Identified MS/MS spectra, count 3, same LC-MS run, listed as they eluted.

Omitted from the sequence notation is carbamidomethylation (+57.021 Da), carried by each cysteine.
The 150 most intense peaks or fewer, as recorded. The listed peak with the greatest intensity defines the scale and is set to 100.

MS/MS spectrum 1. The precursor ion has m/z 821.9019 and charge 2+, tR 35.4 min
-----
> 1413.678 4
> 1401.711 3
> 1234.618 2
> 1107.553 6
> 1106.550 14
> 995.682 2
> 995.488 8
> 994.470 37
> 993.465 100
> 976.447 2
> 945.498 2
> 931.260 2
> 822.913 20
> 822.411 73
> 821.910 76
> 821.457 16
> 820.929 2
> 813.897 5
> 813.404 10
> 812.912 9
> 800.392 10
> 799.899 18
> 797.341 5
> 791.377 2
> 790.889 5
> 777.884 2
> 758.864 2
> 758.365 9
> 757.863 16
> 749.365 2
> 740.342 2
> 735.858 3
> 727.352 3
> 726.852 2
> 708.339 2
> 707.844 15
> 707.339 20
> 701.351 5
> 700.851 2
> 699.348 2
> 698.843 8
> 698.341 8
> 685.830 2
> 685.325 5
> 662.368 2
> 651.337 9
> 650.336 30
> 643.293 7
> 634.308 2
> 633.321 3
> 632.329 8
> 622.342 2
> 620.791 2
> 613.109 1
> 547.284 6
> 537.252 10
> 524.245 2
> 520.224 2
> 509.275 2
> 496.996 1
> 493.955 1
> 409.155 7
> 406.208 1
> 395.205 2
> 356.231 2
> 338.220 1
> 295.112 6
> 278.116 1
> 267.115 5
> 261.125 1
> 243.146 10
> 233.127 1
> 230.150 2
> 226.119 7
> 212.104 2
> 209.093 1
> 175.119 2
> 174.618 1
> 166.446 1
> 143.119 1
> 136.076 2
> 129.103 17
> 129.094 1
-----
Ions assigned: 136.076 = immonium Y, 175.119 = y1, 243.146 = internal NK, 267.115 = a2, 278.116 = internal YN, 295.112 = b2, 356.231 = internal NKI, 395.205 = y3, 406.208 = internal YNK, 409.155 = b3, 520.224 = b4-NH3, 524.245 = y4, 537.252 = b4, 622.342 = a5, 632.329 = b5-H2O, 650.336 = b5, 651.337 = b5 isotope, 797.341 = y7, 976.447 = y9-NH3, 993.465 = y9, 994.470 = y9 isotope, 1106.550 = y10, 1107.553 = y10 isotope
Proposed peptide: MYNKIPVGSEEGYR
P(correct): 99%
Next best: -
Modifications: none
Precursor error: +4.4 ppm
Species: Homo sapiens

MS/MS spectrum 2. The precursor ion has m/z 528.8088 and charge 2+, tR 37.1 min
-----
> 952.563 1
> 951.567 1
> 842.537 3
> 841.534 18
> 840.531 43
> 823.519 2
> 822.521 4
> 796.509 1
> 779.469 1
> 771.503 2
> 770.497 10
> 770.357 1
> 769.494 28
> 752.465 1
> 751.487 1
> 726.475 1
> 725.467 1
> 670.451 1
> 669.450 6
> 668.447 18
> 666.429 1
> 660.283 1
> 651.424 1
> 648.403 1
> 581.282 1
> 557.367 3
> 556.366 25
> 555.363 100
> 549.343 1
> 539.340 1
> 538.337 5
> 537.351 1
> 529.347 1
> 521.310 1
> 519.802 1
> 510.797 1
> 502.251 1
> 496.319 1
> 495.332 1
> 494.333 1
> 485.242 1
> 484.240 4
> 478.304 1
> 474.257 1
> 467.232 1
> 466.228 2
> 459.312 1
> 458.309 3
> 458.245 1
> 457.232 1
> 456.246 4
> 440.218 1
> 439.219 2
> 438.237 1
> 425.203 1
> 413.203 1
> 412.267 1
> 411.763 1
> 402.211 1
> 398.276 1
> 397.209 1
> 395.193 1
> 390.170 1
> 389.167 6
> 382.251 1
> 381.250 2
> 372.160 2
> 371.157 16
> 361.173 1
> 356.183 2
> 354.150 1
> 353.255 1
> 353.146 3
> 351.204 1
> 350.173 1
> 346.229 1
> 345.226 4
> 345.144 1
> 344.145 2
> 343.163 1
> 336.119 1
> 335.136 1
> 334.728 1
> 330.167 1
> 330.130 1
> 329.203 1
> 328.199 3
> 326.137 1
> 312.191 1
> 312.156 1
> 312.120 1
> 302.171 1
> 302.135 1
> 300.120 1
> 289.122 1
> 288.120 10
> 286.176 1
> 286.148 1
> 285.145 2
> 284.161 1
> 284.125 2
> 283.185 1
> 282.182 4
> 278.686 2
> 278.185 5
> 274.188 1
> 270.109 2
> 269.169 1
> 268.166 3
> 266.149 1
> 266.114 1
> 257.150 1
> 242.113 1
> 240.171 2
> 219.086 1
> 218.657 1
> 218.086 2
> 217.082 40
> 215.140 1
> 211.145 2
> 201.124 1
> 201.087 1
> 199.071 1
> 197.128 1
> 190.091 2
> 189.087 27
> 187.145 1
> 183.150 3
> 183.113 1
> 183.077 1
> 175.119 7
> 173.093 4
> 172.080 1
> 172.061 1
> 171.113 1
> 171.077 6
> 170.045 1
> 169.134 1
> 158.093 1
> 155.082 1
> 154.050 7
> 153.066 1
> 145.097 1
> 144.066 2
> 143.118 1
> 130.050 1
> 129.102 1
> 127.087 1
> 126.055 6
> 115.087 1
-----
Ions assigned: 143.118 = internal AV-CO, 145.097 = internal AT-CO, 155.082 = internal AT-H2O, 158.093 = y1-NH3, 171.113 = internal AV, 173.093 = internal AT, 175.119 = y1, 183.077 = internal EA-H2O, 183.150 = internal LP-CO, 187.145 = internal TL-CO, 189.087 = a2, 190.091 = a2 isotope, 197.128 = internal TL-H2O, 199.071 = b2-H2O, 201.087 = internal EA, 211.145 = internal LP, 215.140 = internal TL, 217.082 = b2, 218.086 = b2 isotope, 268.166 = internal ATL-H2O, 269.169 = internal ATL-H2O isotope, 270.109 = b3-H2O, 274.188 = y2, 278.185 = y5^2, 278.686 = y5^2 isotope, 282.182 = internal PIA, 283.185 = internal PIA isotope, 284.125 = internal EAT-H2O, 286.176 = internal ATL, 288.120 = b3, 289.122 = b3 isotope, 302.135 = internal EAT, 312.191 = internal TLP, 328.199 = y3-NH3, 329.203 = y3-NH3 isotope, 334.728 = y6^2, 345.226 = y3, 346.229 = y3 isotope, 361.173 = a4, 371.157 = b4-H2O, 372.160 = b4-H2O isotope, 381.250 = internal PIAV, 382.251 = internal PIAV isotope, 389.167 = b4, 390.170 = b4 isotope, 411.763 = y8-H2O^2, 412.267 = y8-H2O^2 isotope, 458.309 = y4, 459.312 = y4 isotope, 474.257 = a5, 484.240 = b5-H2O, 485.242 = b5-H2O isotope, 502.251 = b5, 519.802 = p-H2O^2, 538.337 = y5-NH3, 539.340 = y5-NH3 isotope, 555.363 = y5, 556.366 = y5 isotope, 557.367 = y5 2nd isotope, 651.424 = y6-NH3, 668.447 = y6, 669.450 = y6 isotope, 670.451 = y6 2nd isotope, 751.487 = y7-H2O, 752.465 = y7-NH3, 769.494 = y7, 770.497 = y7 isotope, 771.503 = y7 2nd isotope, 822.521 = y8-H2O, 823.519 = y8-H2O isotope, 840.531 = y8, 841.534 = y8 isotope, 842.537 = y8 2nd isotope, 951.567 = y9-H2O, 952.563 = y9-H2O isotope
Proposed peptide: SEATLPIAVR
P(correct): 99%
Next best: -
Modifications: none
Precursor error: +5.2 ppm
Species: Homo sapiens

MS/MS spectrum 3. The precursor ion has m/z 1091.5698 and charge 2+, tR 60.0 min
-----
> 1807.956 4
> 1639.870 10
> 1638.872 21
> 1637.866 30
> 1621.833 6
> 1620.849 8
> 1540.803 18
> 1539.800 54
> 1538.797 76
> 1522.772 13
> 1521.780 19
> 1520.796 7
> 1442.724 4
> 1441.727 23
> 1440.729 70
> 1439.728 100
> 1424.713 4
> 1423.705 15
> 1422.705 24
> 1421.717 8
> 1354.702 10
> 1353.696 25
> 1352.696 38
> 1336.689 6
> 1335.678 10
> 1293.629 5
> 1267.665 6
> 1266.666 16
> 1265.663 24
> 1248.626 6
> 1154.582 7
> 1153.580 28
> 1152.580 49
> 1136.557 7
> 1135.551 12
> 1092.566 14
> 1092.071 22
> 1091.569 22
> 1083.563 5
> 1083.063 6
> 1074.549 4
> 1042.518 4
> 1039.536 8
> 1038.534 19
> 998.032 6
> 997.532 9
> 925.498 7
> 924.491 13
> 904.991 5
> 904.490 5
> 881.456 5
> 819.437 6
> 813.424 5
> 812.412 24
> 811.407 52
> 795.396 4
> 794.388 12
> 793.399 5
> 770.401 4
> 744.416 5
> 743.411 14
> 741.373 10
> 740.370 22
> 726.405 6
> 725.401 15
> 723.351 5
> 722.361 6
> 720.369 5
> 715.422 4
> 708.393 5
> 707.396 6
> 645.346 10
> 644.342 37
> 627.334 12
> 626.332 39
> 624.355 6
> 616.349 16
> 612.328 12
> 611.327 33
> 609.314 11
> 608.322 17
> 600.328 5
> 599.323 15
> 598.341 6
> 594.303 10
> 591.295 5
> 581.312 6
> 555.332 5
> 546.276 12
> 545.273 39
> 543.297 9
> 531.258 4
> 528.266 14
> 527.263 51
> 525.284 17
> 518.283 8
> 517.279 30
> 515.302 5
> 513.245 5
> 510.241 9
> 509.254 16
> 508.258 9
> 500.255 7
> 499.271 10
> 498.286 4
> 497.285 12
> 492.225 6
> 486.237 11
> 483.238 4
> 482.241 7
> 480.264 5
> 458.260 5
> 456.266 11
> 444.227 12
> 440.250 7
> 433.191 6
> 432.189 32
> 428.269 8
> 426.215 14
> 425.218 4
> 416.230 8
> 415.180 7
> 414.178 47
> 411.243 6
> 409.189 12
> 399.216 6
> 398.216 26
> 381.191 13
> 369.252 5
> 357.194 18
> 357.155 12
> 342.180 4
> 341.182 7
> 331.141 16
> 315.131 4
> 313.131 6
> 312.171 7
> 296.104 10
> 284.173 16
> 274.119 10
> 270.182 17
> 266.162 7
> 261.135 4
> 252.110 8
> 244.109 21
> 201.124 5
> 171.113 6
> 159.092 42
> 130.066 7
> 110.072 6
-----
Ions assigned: 110.072 = immonium H, 159.092 = immonium W, 171.113 = internal GL, 201.124 = internal SI, 244.109 = internal WG, 252.110 = internal NH, 266.162 = y2-H2O, 270.182 = internal GLV, 274.119 = internal SW, 284.173 = y2, 313.131 = internal SWG-H2O, 315.131 = internal AEN, 331.141 = internal SWG, 342.180 = internal INN, 357.155 = b3-H2O, 357.194 = internal WGL, 369.252 = internal GLVV, 381.191 = y3-NH3, 398.216 = y3, 399.216 = y3 isotope, 414.178 = b4-H2O, 415.180 = b4-H2O isotope, 432.189 = b4, 433.191 = b4 isotope, 444.227 = internal SWGL, 456.266 = internal WGLV, 497.285 = y4, 498.286 = y4 isotope, 517.279 = a5, 518.283 = a5 isotope, 527.263 = b5-H2O, 528.266 = b5-H2O isotope, 545.273 = b5, 546.276 = b5 isotope, 594.303 = y5-NH3, 611.327 = y5, 612.328 = y5 isotope, 616.349 = a6, 626.332 = b6-H2O, 627.334 = b6-H2O isotope, 644.342 = b6, 645.346 = b6 isotope, 720.369 = y13^2, 722.361 = y6-H2O, 723.351 = y6-NH3, 725.401 = b7-H2O, 726.405 = b7-H2O isotope, 740.370 = y6, 741.373 = y6 isotope, 743.411 = b7, 744.416 = b7 isotope, 793.399 = y7-H2O, 794.388 = y7-NH3, 795.396 = y7-NH3 isotope, 811.407 = y7, 812.412 = y7 isotope, 819.437 = y15^2, 904.490 = y17^2, 904.991 = y17^2 isotope, 924.491 = y8, 925.498 = y8 isotope, 997.532 = y18^2, 998.032 = y18^2 isotope, 1038.534 = y9, 1039.536 = y9 isotope, 1083.063 = p-NH3^2, 1083.563 = p-NH3^2 isotope, 1091.569 = p^2, 1092.071 = p^2 isotope, 1092.566 = p^2 2nd isotope, 1135.551 = y10-NH3, 1136.557 = y10-NH3 isotope, 1152.580 = y10, 1153.580 = y10 isotope, 1154.582 = y10 2nd isotope, 1248.626 = y11-NH3, 1265.663 = y11, 1266.666 = y11 isotope, 1267.665 = y11 2nd isotope, 1335.678 = y12-NH3, 1336.689 = y12-NH3 isotope, 1352.696 = y12, 1353.696 = y12 isotope, 1354.702 = y12 2nd isotope, 1421.717 = y13-H2O, 1422.705 = y13-NH3, 1423.705 = y13-NH3 isotope, 1424.713 = y13-NH3 2nd isotope, 1439.728 = y13, 1440.729 = y13 isotope, 1441.727 = y13 2nd isotope, 1442.724 = y13 3rd isotope, 1520.796 = y14-H2O, 1521.780 = y14-NH3, 1522.772 = y14-NH3 isotope, 1538.797 = y14, 1539.800 = y14 isotope, 1540.803 = y14 2nd isotope, 1620.849 = y15-NH3, 1637.866 = y15, 1638.872 = y15 isotope, 1639.870 = y15 2nd isotope
Proposed peptide: TSWGLVVSSINNIAENVNHK
P(correct): 99%
Next best: -
Modifications: none
Precursor error: +3.3 ppm
Species: Homo sapiens

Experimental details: The sample material stems from Homo sapiens. Fragmentation = HCD.